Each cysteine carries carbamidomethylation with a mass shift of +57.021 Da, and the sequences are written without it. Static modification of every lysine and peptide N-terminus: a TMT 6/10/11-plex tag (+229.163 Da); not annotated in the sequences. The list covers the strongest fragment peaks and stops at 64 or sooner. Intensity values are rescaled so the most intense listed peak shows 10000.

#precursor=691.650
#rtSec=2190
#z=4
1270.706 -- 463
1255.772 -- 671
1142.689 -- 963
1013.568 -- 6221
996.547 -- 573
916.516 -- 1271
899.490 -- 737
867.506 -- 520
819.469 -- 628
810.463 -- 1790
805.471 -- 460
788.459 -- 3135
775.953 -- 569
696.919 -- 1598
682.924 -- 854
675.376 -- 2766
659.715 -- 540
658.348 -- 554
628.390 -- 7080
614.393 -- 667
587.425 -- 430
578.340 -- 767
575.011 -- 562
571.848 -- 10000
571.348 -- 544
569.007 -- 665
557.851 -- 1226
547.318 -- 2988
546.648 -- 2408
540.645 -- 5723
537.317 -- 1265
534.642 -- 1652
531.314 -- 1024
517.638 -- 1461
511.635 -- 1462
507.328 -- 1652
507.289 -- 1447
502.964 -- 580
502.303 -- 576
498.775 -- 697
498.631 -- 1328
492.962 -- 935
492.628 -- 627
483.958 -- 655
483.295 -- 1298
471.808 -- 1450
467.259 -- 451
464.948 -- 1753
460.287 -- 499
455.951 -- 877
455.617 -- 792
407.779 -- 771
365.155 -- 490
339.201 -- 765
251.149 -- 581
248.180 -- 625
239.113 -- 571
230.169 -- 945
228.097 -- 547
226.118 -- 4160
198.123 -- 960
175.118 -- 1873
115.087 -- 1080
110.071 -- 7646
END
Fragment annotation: {"110.071": "imm H", "175.118": "y1", "198.123": "int PQ-28", "226.118": "int PQ", "230.169": "cleaved tag", "239.113": "int HT", "251.149": "int LH", "339.201": "int LPQ", "407.779": "b3^2", "460.287": "y4", "464.948": "b8^3", "467.259": "int PQIQ", "471.808": "b4^2", "498.631": "b9^3", "498.775": "y9-17^2", "507.289": "y9^2", "507.328": "b5^2", "517.638": "b10^3", "546.648": "b11^3", "547.318": "y5", "571.848": "b6^2", "587.425": "b1", "628.390": "b7^2", "658.348": "y6-17", "675.376": "y6", "696.919": "b8^2", "775.953": "b10^2", "788.459": "y7", "810.463": "b11-18^2", "819.469": "b11^2", "899.490": "y8-17", "916.516": "y8", "996.547": "y9-17", "1013.568": "y9", "1142.689": "b6", "1255.772": "b7", "1270.706": "y12"}
Plausible peptides: {"KVQQAELHTGSLPQIQSTALR": "99%"}
Formula: C115[13C]8H209N33[15N]2O36
Monoisotopic mass: 2762.5809 Da
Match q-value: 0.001
Protein match: Acetyl-CoA carboxylase 1 (Acaca, Q5SWU9)
Location: 824-844
Precursor neutral mass: 2762.571 Da
Cleavage: one end was not made by the enzyme
Order not shown by the fragments: V2-Q3, T18-L20

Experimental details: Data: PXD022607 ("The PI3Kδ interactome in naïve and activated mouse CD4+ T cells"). The sample was taken from Mus musculus. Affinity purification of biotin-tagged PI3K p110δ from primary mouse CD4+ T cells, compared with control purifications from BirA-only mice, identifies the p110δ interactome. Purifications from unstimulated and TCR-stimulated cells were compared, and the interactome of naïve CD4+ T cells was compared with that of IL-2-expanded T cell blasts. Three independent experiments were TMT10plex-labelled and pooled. Sample conditions: material: CD4+ T cell blasts; extract: streptavidin affinity purification; mixed: p110δ-AviTag vs control pull-down, unstimulated vs TCR-stimulated. The sample was digested using trypsin. Fragment spectra were generated by HCD and measured on Q Exactive Plus.